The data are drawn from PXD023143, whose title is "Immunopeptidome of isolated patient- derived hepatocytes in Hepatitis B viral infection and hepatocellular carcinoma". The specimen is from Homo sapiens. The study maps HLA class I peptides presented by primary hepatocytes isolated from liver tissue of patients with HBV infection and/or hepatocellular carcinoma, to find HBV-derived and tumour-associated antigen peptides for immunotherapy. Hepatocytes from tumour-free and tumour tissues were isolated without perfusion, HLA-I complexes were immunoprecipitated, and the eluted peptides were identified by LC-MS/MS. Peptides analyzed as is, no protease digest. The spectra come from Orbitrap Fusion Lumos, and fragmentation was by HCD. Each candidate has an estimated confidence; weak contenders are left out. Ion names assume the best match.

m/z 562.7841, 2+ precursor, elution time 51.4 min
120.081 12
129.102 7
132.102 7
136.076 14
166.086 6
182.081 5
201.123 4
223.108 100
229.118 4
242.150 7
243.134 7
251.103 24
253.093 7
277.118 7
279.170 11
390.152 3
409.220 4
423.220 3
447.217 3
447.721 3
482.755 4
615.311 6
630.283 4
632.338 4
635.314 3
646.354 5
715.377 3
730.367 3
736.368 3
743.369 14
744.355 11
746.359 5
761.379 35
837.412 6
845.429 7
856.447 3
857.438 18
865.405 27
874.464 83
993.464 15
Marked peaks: 223.11 [a2] | 874.46 [y7] | 761.38 [y6] | 865.41 [b7] | 251.10 [b2] | 857.44 [y7-NH3] | 993.46 [b8] | 136.08 [immonium Y] | 743.37 [y6-H2O] | 744.36 [y6-NH3] | 243.13 [y2-NH3] | 242.15 [y2-H2O] | 132.10 [y1] | 837.41 [a7] | 646.35 [y5] | 201.12 [internal-LD-CO] | 229.12 [internal-LD] | 635.31 [b5] | 736.37 [b6] | 856.45 [y7-H2O]
Plausible peptides: {"SYLDRTEQL": "99%"}
Mods: none | Monoisotopic mass: 1123.5510 Da | Precursor mass error: +2.4 ppm | Intensity explained: 78% | Backbone bonds with an ion: 7 of 8 | Protein: WD repeat-containing protein 18 (WDR18, Q9BV38) | Residues: 371-379 | Taxon: Homo sapiens | Neutral mass: 1123.554 Da | Stretches of unproven order: S1-Y2